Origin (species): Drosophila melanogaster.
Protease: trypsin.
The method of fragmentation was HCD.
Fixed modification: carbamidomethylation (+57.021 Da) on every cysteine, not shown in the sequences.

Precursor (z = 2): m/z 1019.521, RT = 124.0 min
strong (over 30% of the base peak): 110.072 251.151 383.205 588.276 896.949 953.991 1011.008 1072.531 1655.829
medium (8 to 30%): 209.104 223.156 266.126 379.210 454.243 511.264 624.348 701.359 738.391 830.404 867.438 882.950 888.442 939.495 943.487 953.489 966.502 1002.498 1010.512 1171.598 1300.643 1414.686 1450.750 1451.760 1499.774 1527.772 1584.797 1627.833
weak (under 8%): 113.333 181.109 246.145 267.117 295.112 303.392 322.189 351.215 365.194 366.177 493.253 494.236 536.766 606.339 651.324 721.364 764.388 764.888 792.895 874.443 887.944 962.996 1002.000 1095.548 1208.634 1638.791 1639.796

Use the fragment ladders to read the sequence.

The precursor at m/z 1019.521, charge 2+, has a neutral mass of 2037.027 Da.

Starting from water plus a proton (19.018), the y series reads from the C-terminus:
y2 246.145: +227.127 = a gap consistent with A + R, or L/I + N, or Q + V
y3 383.205: +137.060 = H
y4 454.243: +71.038 = A
y5 511.264: +57.021 = G
y6 624.348: +113.084 = L/I
y7 738.391: +114.043 = N
y8 867.438: +129.047 = E
y9 966.502: +99.064 = V
y10 1095.548: +129.046 = E
y11 1208.634: +113.086 = L/I
y13 1450.750: +242.116 = a gap consistent with E + L/I, or N + Q
Subtract the last y ion from the whole peptide (MH+): 587.28 = a stretch of undetermined residues

The b ladder begins at 1.007 (a proton) and is read from the N-terminus:
b? 588.276: +587.269 = a stretch of undetermined residues
b? 701.359: +113.083 = L/I
b? 830.404: +129.045 = E
b? 943.487: +113.083 = L/I
b? 1072.531: +129.044 = E
b? 1171.598: +99.067 = V
b? 1300.643: +129.045 = E
b? 1414.686: +114.043 = N
b? 1527.772: +113.086 = L/I
b? 1584.797: +57.025 = G
b? 1655.829: +71.032 = A
Last b -> MH+ - H2O (whole peptide): 364.20 = a stretch of undetermined residues

Reading, N- to C-terminus: [587.269 Da]LELEVENLGAH[227.127 Da] (unresolved stretches are given as masses). I and L are not distinguished.

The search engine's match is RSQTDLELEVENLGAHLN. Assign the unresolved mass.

587.269 Da is RSQTD, whose residues add up to 587.266.
227.127 Da is LN, whose residues add up to 227.127.
Whole peptide: calculated 2037.013 Da, measured 2037.027.

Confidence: 99%
Peak identities: y2+ = 246.145 | y3+ = 383.205 | y4+ = 454.243 | y5+ = 511.264 | y6+ = 624.348 | y7+ = 738.391 | y8+ = 867.438 | y9+ = 966.502 | y10+ = 1095.548 | y11+ = 1208.634 | y13+ = 1450.750 | b5+ = 588.276 | b6+ = 701.359 | b7+ = 830.404 | b8+ = 943.487 | b9+ = 1072.531 | b9++ = 536.766 | b10+ = 1171.598 | b11+ = 1300.643 | b12+ = 1414.686 | b13+ = 1527.772 | b13++ = 764.388 | b14+ = 1584.797 | b14++ = 792.895 | b15+ = 1655.829 | b16++ = 896.949 | b17++ = 953.489 | y3-H2O+ = 365.194 | y3-NH3+ = 366.177 | y5-NH3+ = 494.236 | y7-NH3+ = 721.364 | b15-NH3+ = 1638.791 | b16-H2O++ = 887.944 | b16-NH3++ = 888.442 | a13+ = 1499.774 | a15+ = 1627.833 | precursor-H2O++ = 1010.512 | precursor-NH3++ = 1011.008 | internal AH-CO = 181.109 | internal AH = 209.104 | internal HL-CO = 223.156 | internal HL = 251.151 | internal GAH = 266.126 | internal AHL = 322.189 | internal LGAH = 379.210 | imm H = 110.072 | b13++ M+1 = 764.888 | b17++ M+1 = 953.991 | y13+ M+1 = 1451.760 | b15-NH3+ M+1 = 1639.796